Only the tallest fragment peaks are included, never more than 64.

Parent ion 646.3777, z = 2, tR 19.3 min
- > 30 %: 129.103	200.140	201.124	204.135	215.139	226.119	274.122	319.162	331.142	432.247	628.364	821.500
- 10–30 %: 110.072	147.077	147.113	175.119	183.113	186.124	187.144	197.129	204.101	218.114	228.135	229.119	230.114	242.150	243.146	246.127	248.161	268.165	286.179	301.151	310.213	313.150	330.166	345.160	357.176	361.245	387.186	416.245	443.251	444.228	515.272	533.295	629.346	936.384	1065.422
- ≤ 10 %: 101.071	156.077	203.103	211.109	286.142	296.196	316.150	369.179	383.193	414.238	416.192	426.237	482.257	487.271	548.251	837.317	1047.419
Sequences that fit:
1) DLNKPVIVHTR (prob. 0.90)
Chemical formula: C57H98N18O16; Monoisotopic mass: 1290.7408 Da; Intensity explained: 11%; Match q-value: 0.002; Order not fixed by the main ion series: D1-L2, N3-K4, P5-T10
Explained peaks:
821.500 → y7
201.124 → a2
175.119 → y1
110.072 → imm. H
229.119 → b2
211.109 → b2-H2O

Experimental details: Enzyme: trypsin. The measurements were made on Q Exactive.